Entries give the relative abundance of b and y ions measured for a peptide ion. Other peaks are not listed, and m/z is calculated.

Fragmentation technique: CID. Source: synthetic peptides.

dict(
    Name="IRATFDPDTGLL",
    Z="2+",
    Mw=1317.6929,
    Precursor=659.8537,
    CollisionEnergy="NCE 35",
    mass_to_charge=[245.186, 403.255, 442.277, 509.254, 537.764, 589.346, 594.306, 603.312, 615.335, 704.373, 730.362, 916.452, 1017.500, 1049.515, 1074.521, 1187.605],
    intensity=[2.0, 2.0, 1.0, 1.0, 14.0, 6.0, 100.0, 1.0, 18.0, 23.0, 5.0, 6.0, 5.0, 2.0, 15.0, 3.0],
    label=["y2", "y4", "b4", "b9 2+", "b10 2+", "b5", "b11 2+", "y11 2+", "y6", "b6", "y7", "b8", "b9", "y10", "b10", "b11"]
)

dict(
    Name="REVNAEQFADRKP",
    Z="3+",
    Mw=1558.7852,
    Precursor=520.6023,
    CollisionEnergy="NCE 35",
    mass_to_charge=[200.637, 244.166, 250.135, 258.150, 285.653, 286.151, 293.669, 350.175, 367.203, 385.219, 400.267, 414.204, 431.233, 487.738, 495.754, 499.262, 515.294, 531.272, 570.299, 580.770, 586.331, 588.294, 637.828, 658.821, 699.342, 702.349, 733.399, 827.401, 861.458, 974.469, 990.500, 1045.506, 1160.533],
    intensity=[25.0, 2.0, 3.0, 10.0, 7.0, 9.0, 13.0, 21.0, 44.0, 14.0, 88.0, 19.0, 27.0, 17.0, 8.0, 96.0, 16.0, 3.0, 73.0, 4.0, 100.0, 6.0, 3.0, 2.0, 83.0, 9.0, 82.0, 59.0, 19.0, 11.0, 2.0, 4.0, 20.0],
    label=["y3 2+", "y2", "b4 2+", "y4 2+", "b5 2+", "b2", "y5 2+", "b6 2+", "y6 2+", "b3", "y3", "b7 2+", "y7 2+", "b8 2+", "y8 2+", "b4", "y4", "y9 2+", "b5", "b10 2+", "y5", "y10 2+", "y11 2+", "b11 2+", "b6", "y12 2+", "y6", "b7", "y7", "b8", "y8", "b9", "b10"]
)

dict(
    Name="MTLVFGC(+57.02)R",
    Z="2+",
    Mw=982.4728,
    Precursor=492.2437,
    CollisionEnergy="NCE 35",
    mass_to_charge=[175.119, 233.095, 335.150, 346.180, 376.200, 392.171, 426.723, 445.248, 539.240, 592.316, 638.308, 649.338, 751.392, 809.368, 852.440],
    intensity=[6.0, 14.0, 4.0, 14.0, 8.0, 45.0, 4.0, 42.0, 100.0, 17.0, 39.0, 2.0, 36.0, 3.0, 5.0],
    label=["y1", "b2", "y2", "b3", "y6 2+", "y3", "y7 2+", "b4", "y4", "b5", "y5", "b6", "y6", "b7", "y7"]
)

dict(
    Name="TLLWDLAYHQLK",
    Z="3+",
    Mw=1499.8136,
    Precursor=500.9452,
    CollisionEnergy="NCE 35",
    mass_to_charge=[215.139, 328.223, 388.255, 436.753, 494.267, 587.306, 643.848, 700.390],
    intensity=[9.0, 2.0, 1.0, 2.0, 1.0, 18.0, 100.0, 2.0],
    label=["b2", "b3", "y3", "y7 2+", "y8 2+", "y9 2+", "y10 2+", "y11 2+"]
)

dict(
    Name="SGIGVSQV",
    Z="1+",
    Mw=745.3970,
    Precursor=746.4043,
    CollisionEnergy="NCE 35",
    mass_to_charge=[246.145, 258.145, 315.166, 333.177, 414.235, 432.245, 489.267, 501.267, 602.351, 629.325, 659.372],
    intensity=[3.2, 3.2, 13.7, 31.6, 84.2, 7.4, 29.5, 37.9, 33.7, 100.0, 2.1],
    label=["y2", "b3", "b4", "y3", "b5", "y4", "y5", "b6", "y6", "b7", "y7"]
)

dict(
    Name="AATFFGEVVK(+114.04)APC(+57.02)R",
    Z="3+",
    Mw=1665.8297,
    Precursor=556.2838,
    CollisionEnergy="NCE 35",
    mass_to_charge=[216.605, 244.129, 252.123, 335.150, 373.192, 391.198, 422.727, 432.202, 472.261, 503.239, 536.782, 538.266, 565.293, 582.806, 595.287, 618.325, 638.827, 712.361, 724.330, 745.377, 746.866, 762.885, 798.404, 823.398, 922.467],
    intensity=[2.0, 2.0, 1.0, 1.0, 42.0, 1.0, 13.0, 46.0, 8.0, 100.0, 3.0, 8.0, 8.0, 4.0, 1.0, 8.0, 19.0, 18.0, 4.0, 6.0, 3.0, 29.0, 1.0, 3.0, 6.0],
    label=["y3 2+", "b3", "y4 2+", "y2", "y5 2+", "b4", "y6 2+", "y3", "y7 2+", "y4", "y8 2+", "b5", "y9 2+", "b10 2+", "b6", "b11 2+", "y10 2+", "y11 2+", "b7", "y5", "b13 2+", "y12 2+", "y13 2+", "b8", "b9"]
)

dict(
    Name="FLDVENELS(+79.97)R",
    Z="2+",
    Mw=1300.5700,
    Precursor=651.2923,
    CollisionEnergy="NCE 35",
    mass_to_charge=[261.160, 342.117, 376.187, 414.168, 455.201, 463.703, 475.255, 521.216, 577.758, 584.244, 604.298, 698.287, 718.341, 827.329, 847.383, 926.398, 960.467, 1041.425, 1127.466, 1154.509],
    intensity=[51.0, 20.0, 83.0, 3.0, 10.0, 36.0, 46.0, 20.0, 26.0, 26.0, 78.0, 70.0, 10.0, 54.0, 20.0, 47.0, 17.0, 100.0, 5.0, 8.0],
    label=["b2", "y2", "b3", "y6 2+", "y3", "y7 2+", "b4", "y8 2+", "y9 2+", "y4", "b5", "y5", "b6", "y6", "b7", "y7", "b8", "y8", "b9", "y9"]
)

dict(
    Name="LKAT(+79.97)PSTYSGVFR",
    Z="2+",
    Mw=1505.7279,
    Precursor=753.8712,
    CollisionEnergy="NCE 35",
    mass_to_charge=[242.186, 313.223, 322.187, 339.665, 390.189, 415.214, 421.256, 458.730, 478.277, 494.237, 507.256, 543.747, 565.309, 591.290, 593.281, 633.282, 666.815, 678.322, 697.329, 728.373, 829.420, 916.452, 942.433, 1013.505, 1086.487, 1185.555, 1194.519, 1265.556, 1332.624],
    intensity=[4.0, 2.0, 3.0, 2.0, 1.0, 1.0, 2.0, 6.0, 6.0, 15.0, 3.0, 2.0, 16.0, 1.0, 1.0, 1.0, 3.0, 6.0, 10.0, 15.0, 7.0, 3.0, 1.0, 100.0, 1.0, 2.0, 1.0, 8.0, 2.0],
    label=["b2", "b3", "y2", "b6 2+", "b7 2+", "y7 2+", "y3", "y8 2+", "y4", "b4", "y9 2+", "b10 2+", "y5", "b5", "b11 2+", "y11 2+", "b12 2+", "b6", "y12 2+", "y6", "y7", "y8", "b8", "y9", "b10", "b11", "y10", "y11", "b12"]
)

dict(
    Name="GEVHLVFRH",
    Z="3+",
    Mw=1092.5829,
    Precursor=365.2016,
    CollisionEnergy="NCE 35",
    mass_to_charge=[156.077, 187.071, 230.127, 279.661, 286.140, 312.178, 318.179, 336.203, 391.713, 404.732, 423.199, 454.267, 459.246, 469.764, 518.788, 558.315, 671.399],
    intensity=[3.0, 10.0, 1.0, 2.0, 1.0, 1.0, 3.0, 3.0, 2.0, 12.0, 2.0, 100.0, 12.0, 5.0, 2.0, 3.0, 6.0],
    label=["y1", "b2", "y3 2+", "y4 2+", "b3", "y2", "b6 2+", "y5 2+", "b7 2+", "y6 2+", "b4", "y7 2+", "y3", "b8 2+", "y8 2+", "y4", "y5"]
)

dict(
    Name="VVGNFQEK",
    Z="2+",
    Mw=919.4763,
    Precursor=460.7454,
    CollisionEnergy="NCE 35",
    mass_to_charge=[199.144, 256.166, 276.155, 370.208, 404.214, 411.211, 551.282, 665.325, 722.347, 821.415],
    intensity=[24.0, 1.0, 1.0, 1.0, 2.0, 7.0, 3.0, 3.0, 100.0, 5.0],
    label=["b2", "b3", "y2", "b4", "y3", "y7 2+", "y4", "y5", "y6", "y7"]
)

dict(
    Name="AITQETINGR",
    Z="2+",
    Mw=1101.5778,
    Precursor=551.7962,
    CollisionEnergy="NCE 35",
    mass_to_charge=[175.119, 185.128, 232.140, 414.235, 459.267, 516.278, 543.277, 644.325, 689.358, 871.452, 928.473],
    intensity=[2.0, 1.0, 21.0, 6.0, 33.0, 3.0, 100.0, 2.0, 1.0, 16.0, 5.0],
    label=["y1", "b2", "y2", "b4", "y4", "y9 2+", "b5", "b6", "y6", "b8", "b9"]
)

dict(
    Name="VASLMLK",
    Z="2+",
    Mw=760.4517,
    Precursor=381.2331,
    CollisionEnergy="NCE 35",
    mass_to_charge=[147.113, 171.113, 258.145, 260.197, 371.229, 391.237, 504.321, 591.353, 615.353, 662.391],
    intensity=[1.1, 28.7, 2.1, 2.1, 2.1, 3.2, 2.1, 100.0, 1.1, 18.1],
    label=["y1", "b2", "b3", "y2", "b4", "y3", "y4", "y5", "b6", "y6"]
)